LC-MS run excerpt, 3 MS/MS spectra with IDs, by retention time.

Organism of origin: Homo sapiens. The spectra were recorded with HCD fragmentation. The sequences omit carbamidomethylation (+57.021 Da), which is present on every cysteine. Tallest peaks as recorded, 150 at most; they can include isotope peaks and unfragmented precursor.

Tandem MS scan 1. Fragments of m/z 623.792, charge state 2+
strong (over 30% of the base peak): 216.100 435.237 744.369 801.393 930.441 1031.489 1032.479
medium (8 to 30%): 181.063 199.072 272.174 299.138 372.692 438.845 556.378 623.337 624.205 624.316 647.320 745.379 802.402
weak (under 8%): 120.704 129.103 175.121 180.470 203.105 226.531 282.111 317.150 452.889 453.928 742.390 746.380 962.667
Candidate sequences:
  SQTQ(deam)GPPDYPR [99%]
Explained peaks: 175.121 (y1); 199.072 (b2-NH3); 216.100 (b2); 272.174 (y2); 299.138 (b3-H2O); 317.150 (b3); 372.692 (y6 2+); 435.237 (y3); 647.320 (y5); 744.369 (y6); 745.379 (y6 M+1); 746.380 (y6 M+2); 801.393 (y7); 802.402 (y7 M+1); 930.441 (y8); 1031.489 (y9)

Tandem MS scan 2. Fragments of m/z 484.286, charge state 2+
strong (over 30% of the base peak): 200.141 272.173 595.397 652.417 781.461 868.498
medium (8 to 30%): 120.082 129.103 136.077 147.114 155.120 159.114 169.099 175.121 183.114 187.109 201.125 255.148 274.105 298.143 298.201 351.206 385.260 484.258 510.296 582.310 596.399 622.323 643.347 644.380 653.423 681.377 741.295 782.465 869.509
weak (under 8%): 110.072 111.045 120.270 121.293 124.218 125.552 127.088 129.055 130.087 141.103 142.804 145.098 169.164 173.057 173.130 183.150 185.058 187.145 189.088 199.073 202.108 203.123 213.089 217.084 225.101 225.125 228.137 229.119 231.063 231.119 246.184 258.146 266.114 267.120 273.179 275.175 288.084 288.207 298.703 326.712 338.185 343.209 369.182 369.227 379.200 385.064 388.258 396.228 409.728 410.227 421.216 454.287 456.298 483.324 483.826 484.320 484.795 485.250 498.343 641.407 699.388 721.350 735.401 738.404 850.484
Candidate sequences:
  VSEGPLIPR [99%]
Explained peaks: 159.114 (a2); 169.099 (b2-H2O); 175.121 (y1); 187.109 (b2); 189.088 (int. SE-CO); 199.073 (int. SE-H2O); 217.084 (int. SE); 255.148 (y2-NH3); 272.173 (y2); 273.179 (y2 M+1); 274.105 (int. SEG); 298.143 (b3-H2O); 298.201 (y5 2+); 298.703 (y5 2+ M+1); 326.712 (y6 2+); 385.260 (y3); 498.343 (y4); 595.397 (y5); 596.399 (y5 M+1); 652.417 (y6); 653.423 (y6 M+1); 781.461 (y7); 782.465 (y7 M+1); 850.484 (y8-H2O); 868.498 (y8)

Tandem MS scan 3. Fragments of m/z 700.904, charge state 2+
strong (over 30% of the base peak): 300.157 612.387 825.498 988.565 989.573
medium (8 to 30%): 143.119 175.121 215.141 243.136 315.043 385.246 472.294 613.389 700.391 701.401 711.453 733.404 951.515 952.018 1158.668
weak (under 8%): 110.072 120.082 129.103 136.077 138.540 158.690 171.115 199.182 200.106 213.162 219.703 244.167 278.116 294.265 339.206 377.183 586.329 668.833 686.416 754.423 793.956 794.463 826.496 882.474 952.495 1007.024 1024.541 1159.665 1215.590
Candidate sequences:
  LEGIYNVPVAAVR [99%]
Explained peaks: 136.077 (imm. Y); 143.119 (int. GI-CO); 171.115 (int. GI); 175.121 (y1); 215.141 (a2); 243.136 (b2); 278.116 (int. YN); 300.157 (b3); 339.206 (int. PVAA); 377.183 (int. YNV); 612.387 (y6); 613.389 (y6 M+1); 711.453 (y7); 825.498 (y8); 826.496 (y8 M+1); 988.565 (y9); 989.573 (y9 M+1); 1158.668 (y11); 1159.665 (y11 M+1)